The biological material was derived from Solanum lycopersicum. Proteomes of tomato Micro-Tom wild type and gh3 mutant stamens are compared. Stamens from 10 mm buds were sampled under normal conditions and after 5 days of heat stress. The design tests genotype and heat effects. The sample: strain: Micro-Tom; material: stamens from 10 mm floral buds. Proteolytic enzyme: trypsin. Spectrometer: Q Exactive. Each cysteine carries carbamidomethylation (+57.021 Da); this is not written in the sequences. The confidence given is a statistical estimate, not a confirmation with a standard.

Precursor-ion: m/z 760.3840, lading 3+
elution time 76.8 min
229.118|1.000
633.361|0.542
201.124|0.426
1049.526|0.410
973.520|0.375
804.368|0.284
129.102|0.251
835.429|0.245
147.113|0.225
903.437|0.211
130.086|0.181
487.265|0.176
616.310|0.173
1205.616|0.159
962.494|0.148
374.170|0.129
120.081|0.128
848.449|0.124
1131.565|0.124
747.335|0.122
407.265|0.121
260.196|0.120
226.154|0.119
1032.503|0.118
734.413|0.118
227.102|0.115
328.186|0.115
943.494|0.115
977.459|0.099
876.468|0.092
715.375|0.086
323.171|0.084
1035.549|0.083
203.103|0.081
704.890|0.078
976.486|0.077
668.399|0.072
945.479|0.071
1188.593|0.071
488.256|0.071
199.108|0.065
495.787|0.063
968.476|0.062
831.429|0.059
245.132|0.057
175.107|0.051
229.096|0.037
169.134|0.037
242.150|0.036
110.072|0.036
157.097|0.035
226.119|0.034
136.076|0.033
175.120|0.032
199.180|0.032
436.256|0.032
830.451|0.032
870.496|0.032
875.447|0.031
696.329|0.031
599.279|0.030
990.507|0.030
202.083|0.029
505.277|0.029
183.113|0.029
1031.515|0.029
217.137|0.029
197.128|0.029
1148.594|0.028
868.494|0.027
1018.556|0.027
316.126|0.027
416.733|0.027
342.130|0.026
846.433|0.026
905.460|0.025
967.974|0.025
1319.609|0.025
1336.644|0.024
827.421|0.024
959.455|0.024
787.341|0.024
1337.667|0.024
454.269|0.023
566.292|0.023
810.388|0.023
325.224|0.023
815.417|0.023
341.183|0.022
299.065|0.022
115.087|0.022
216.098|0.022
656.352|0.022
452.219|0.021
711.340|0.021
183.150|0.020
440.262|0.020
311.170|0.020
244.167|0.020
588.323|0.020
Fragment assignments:
120.08 imm(F)
129.10 y1-18
130.09 y1-17
147.11 y1
157.10 internal-GV
169.13 internal-VP-28
197.13 internal-VP
199.11 internal-TP
201.12 a2
202.08 internal-SN
216.10 internal-NT
226.15 internal-PK
227.10 internal-PE
229.12 b2
260.20 y2
316.13 internal-SNN
325.22 internal-VPK
328.19 b3
341.18 internal-PKD
374.17 internal-PEF
407.27 y3
454.27 internal-EVPK
566.29 y10-17^2+
616.31 internal-PKDFQ
633.36 y5
734.41 y6
831.43 y7-17
848.45 y7
943.49 b8
962.49 y8
967.97 y17-17^2+
976.49 y17^2+
1031.52 y9-18
1032.50 y9-17
1049.53 y9
1148.59 y10
1188.59 y11-17
1205.62 y11
1336.64 y12
Best hit: VEVPKDFQMGVSNNTPEFLK (firm)
Modifications: none | Precursor error: -0.1 ppm | Share of listed intensity explained: 60% | Cleavages seen: 13 of 19 | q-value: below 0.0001